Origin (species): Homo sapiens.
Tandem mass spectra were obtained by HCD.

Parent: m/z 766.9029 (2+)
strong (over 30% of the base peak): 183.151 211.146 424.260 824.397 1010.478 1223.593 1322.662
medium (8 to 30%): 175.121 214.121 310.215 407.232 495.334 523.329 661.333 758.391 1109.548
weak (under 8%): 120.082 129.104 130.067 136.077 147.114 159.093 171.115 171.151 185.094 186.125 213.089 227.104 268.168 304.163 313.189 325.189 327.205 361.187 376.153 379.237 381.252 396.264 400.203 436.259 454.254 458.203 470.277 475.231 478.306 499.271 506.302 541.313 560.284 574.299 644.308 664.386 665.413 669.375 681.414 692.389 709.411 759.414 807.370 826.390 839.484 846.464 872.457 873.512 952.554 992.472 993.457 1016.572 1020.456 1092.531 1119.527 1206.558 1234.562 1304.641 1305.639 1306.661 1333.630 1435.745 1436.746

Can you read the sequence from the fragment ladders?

The precursor at m/z 766.9029, charge 2+, has a neutral mass of 1531.791 Da.

y series (read from the C-terminus; start 19.018, water plus a proton):
y1 175.121: +156.103 = R
y2 304.163: +129.042 = E
y3 361.187: +57.024 = G
y4 475.231: +114.044 = N
y5 574.299: +99.068 = V
y6 661.333: +87.034 = S
y7 824.397: +163.064 = Y
y8 1010.478: +186.081 = W
y9 1109.548: +99.070 = V
y10 1223.593: +114.045 = N
y11 1322.662: +99.069 = V
y12 1435.745: +113.083 = L/I
Last y -> MH+ (whole peptide): 97.05 = P

b series (read from the N-terminus; start 1.007, a proton):
b2 211.146: +210.139 = perhaps L/I + P (order unknown)
b3 310.215: +99.069 = V
b4 424.260: +114.045 = N
b5 523.329: +99.069 = V
b6 709.411: +186.082 = W

PIVNVWYSVNGER matches; calculated mass 1531.778 Da. The mass differences alone cannot distinguish L from I.

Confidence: secure
Peaks accounted for: Imm-Y 136.08, Imm-W 159.09, y1+ 175.12, a2+ 183.15, int. VN-CO 186.13, b2+ 211.15, int. VN 214.12, y2+ 304.16, b3+ 310.22, int. VNV 313.19, int. IVN 327.21, y3+ 361.19, a4+ 396.26, int. NVW 400.20, b4-NH3+ 407.23, b4+ 424.26, y4-NH3+ 458.20, y4+ 475.23, a5+ 495.33, int. VNVW 499.27, b5-NH3+ 506.30, b5+ 523.33, y5+ 574.30, y6-NH3+ 644.31, y6+ 661.33, a6+ 681.41, b6-NH3+ 692.39, b6+ 709.41, precursor-NH3++ 758.39, y7-NH3+ 807.37, y7+ 824.40, y8-H2O+ 992.47, y8-NH3+ 993.46, y8+ 1010.48, y9-NH3+ 1092.53, y9+ 1109.55, y10-NH3+ 1206.56, y10+ 1223.59, y11-H2O+ 1304.64, y11-NH3+ 1305.64, y11+ 1322.66, y12+ 1435.75, y12+ isotope 1436.75